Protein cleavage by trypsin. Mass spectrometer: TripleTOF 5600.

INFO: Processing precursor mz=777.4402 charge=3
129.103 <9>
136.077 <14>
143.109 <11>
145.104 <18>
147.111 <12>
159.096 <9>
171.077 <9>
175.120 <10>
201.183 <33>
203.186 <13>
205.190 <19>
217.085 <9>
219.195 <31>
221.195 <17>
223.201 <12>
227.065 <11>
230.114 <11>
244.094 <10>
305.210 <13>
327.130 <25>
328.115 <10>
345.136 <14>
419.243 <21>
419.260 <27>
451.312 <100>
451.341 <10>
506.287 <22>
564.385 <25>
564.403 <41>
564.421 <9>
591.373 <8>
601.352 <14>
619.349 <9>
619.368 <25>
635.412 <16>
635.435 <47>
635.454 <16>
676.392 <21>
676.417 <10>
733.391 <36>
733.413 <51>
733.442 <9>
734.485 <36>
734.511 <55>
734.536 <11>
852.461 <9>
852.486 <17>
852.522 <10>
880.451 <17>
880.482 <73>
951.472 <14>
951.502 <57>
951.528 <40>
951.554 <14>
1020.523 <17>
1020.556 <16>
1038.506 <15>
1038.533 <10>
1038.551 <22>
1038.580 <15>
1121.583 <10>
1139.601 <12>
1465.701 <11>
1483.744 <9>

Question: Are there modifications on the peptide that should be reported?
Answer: Yes. Reportable: an iTRAQ 8-plex tag on the N-terminus and an iTRAQ 8-plex tag on K17.

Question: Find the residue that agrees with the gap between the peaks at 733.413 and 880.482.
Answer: Gap: 147.069 | Match: phenylalanine (F) | Residue mass: 147.068

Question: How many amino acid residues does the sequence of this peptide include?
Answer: It has 17 residues.

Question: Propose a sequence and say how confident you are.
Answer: [+304.2054]-NSLGGFASTQDTIVALK[+304.2054]
Assignment confidence: 99%

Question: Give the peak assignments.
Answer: 451.312 is y1, 564.403 is y2, 635.435 is y3, 734.511 is y4, 419.260 is b1, 506.287 is b2, 619.368 is b3, 676.392 is b4, 733.413 is b5, 880.482 is b6, 951.528 is b7, 1038.551 is b8, 1139.601 is b9, 1483.744 is b12, 601.352 is b3-H2O, 1020.556 is b8-H2O, 1121.583 is b9-H2O, 1465.701 is b12-H2O, 591.373 is a3, 852.486 is a6, 230.114 is int(TQ), 244.094 is int(QD), 305.210 is intact tag

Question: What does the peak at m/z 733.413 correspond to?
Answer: m/z 733.413 = b5; the first 5 residues (NSLGG), charge 1+.

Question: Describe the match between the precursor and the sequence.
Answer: -4.9 ppm, based on a calculated m/z of 777.4440.

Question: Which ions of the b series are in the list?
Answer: b1, b2, b3, b4, b5, b6, b7, b8, b9 and b12.

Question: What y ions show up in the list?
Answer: y1, y2, y3 and y4.